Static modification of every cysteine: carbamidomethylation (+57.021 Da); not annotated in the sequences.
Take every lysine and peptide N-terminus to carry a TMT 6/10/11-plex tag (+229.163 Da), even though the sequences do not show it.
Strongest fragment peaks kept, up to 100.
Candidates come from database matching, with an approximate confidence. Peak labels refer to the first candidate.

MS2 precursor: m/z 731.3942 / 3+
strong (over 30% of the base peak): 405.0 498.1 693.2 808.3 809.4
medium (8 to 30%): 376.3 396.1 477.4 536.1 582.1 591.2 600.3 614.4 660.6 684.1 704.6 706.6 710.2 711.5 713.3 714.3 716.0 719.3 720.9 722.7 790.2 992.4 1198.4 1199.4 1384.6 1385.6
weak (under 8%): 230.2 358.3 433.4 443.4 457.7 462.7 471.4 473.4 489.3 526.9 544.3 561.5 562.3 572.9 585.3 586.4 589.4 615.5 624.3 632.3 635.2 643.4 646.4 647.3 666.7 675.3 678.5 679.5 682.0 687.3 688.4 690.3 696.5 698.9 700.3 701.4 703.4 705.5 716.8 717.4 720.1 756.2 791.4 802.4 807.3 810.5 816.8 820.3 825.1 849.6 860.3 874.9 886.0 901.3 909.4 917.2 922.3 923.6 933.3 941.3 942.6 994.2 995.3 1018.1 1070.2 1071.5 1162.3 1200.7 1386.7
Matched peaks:
376.3	y1
477.4	y2
624.3	y3
808.3	y5
405.0	y5²⁺
498.1	y6²⁺
790.2	y11²⁺
614.4	b4
536.1	b8²⁺
600.3	b9²⁺
1384.6	b10
693.2	b10²⁺
358.3	y1-H2O
684.1	b10-H2O²⁺
711.5	b5 or y4
615.5	b4 13C
809.4	y5 13C
1385.6	b10 13C
Sequence: LLGTPTEEQWPSM[Oxidation]TK
Conf.: 99%
Modified residues: oxidation on M13
Formula: C92[13C]8H160N20[15N]2O30S
Error: +0.3 ppm
Explained intensity: 46%
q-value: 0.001
Protein match: Cyclin-dependent kinase 5 (CDK5, Q00535)
Organism: Homo sapiens
Neutral mass: 2191.161 Da
Stretches of unproven order: L1-T4, P5-E8, P11-S12

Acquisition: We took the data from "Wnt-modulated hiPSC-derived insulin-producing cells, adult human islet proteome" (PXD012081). Species: Homo sapiens. Enzyme used for proteolysis: trypsin. Note that the data were acquired on Orbitrap Fusion with CID fragmentation. Fragment tolerance: 0.5 m/z.